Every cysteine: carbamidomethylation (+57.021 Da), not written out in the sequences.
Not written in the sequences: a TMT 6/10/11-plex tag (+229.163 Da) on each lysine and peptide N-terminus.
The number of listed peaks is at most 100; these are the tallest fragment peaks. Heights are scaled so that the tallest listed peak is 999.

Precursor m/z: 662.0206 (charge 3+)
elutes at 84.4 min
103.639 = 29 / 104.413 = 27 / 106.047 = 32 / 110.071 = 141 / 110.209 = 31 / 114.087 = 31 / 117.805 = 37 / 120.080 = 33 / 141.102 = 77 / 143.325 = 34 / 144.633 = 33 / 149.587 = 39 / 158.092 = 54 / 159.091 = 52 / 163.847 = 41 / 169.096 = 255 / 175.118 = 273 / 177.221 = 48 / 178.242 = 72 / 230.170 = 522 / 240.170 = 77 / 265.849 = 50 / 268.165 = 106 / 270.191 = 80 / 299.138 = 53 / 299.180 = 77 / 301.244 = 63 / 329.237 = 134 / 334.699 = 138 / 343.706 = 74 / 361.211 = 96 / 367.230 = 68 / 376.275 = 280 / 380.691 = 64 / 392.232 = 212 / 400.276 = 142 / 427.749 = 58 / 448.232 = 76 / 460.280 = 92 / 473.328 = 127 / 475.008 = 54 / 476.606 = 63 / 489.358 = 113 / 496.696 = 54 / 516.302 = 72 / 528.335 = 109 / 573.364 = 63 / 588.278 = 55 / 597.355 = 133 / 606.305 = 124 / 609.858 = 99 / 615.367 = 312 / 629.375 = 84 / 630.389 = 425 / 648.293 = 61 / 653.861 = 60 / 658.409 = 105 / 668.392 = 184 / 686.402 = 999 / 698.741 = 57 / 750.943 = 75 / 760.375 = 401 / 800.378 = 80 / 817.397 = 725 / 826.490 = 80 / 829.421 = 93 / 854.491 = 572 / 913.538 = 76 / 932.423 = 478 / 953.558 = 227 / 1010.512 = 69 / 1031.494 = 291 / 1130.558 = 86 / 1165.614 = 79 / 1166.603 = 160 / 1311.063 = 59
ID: VAAGSAPAVVDGPGSALCR [very strong]
Mods: only the fixed ones | Calculated mass: 1983.0410 Da | Mass error: -0.5 ppm | Bonds covered: 13 of 18 | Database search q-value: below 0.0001 | Protein match: isoleucine--tRNA ligase (IARS1, A0ABI7X2A0) | Protein's organism: Felis catus | Precursor neutral mass: 1983.040 Da | Order not shown by the fragments: A3-G4, P7-A8, P13-G14, S15-A16, L17-C18
Marked peaks:
141.102,int. AP-CO
158.092,y1-NH3
169.096,int. AP
175.118,y1
230.170,intact tag
268.165,int. PAV
301.244,a1
329.237,b1
367.230,int. PAVV
380.691,y7^2+
400.276,b2
448.232,y3
528.335,b4
597.355,b5-H2O
606.305,y5
615.367,b5
658.409,a6
668.392,b6-H2O
686.402,b6
760.375,y7
800.378,y8-NH3
817.397,y8
854.491,b8
932.423,y9
953.558,b9
1031.494,y10
1130.558,y11

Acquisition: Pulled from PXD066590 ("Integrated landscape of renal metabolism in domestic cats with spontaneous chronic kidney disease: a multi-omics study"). Species: Felis catus. Conditions of this sample: material: kidney cortex. The digestion used trypsin. The experiment used Orbitrap Fusion Lumos as its mass spectrometer.